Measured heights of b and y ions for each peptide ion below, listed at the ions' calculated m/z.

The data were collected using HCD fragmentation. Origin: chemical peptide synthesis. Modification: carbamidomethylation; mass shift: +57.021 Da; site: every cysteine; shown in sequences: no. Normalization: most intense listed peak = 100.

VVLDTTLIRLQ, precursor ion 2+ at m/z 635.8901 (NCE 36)
> (147.076 : 14) y1
> (199.144 : 99) b2
> (260.160 : 9) y2
> (312.228 : 4) b3
> (416.262 : 39) y3
> (427.255 : 2) b4
> (528.303 : 3) b5
> (529.346 : 46) y4
> (642.430 : 40) y5
> (743.477 : 46) y6
> (844.525 : 84) y7
> (959.552 : 84) y8
> (1011.620 : 6) b9
> (1072.636 : 100) y9
> (1171.704 : 7) y10

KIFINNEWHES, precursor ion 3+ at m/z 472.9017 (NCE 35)
> (106.050 : 62) y1
> (235.092 : 3) y2
> (242.186 : 27) b2
> (365.716 : 3) b6++
> (372.151 : 100) y3
> (389.255 : 80) b3
> (430.237 : 2) b7++
> (502.339 : 37) b4
> (558.231 : 59) y4
> (616.382 : 16) b5
> (687.273 : 11) y5
> (730.425 : 11) b6
> (801.316 : 8) y6
> (915.359 : 3) y7

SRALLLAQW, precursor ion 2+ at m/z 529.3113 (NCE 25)
> (205.097 : 66) y1
> (327.719 : 4) b6++
> (333.156 : 16) y2
> (363.237 : 13) b7++
> (404.193 : 7) y3
> (427.266 : 4) b8++
> (428.262 : 5) b4
> (517.277 : 3) y4
> (541.346 : 22) b5
> (654.430 : 59) b6
> (725.467 : 61) b7
> (853.525 : 100) b8

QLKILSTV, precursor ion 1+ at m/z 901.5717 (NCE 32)
> (219.134 : 4) y2
> (242.150 : 43) b2
> (306.166 : 4) y3
> (370.245 : 33) b3
> (483.329 : 100) b4
> (596.413 : 60) b5
> (660.429 : 29) y6
> (683.445 : 19) b6
> (784.493 : 10) b7

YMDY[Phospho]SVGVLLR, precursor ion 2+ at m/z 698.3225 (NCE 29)
> (175.119 : 15) y1
> (288.203 : 12) y2
> (295.111 : 11) b2
> (401.287 : 36) y3
> (410.138 : 11) b3
> (500.355 : 7) y4
> (551.271 : 3) y9++
> (557.377 : 57) y5
> (616.791 : 23) y10++
> (653.168 : 7) b4
> (656.445 : 14) y6
> (740.200 : 2) b5
> (743.477 : 30) y7
> (986.507 : 26) y8
> (995.358 : 2) b8
> (1101.534 : 100) y9
> (1232.574 : 9) y10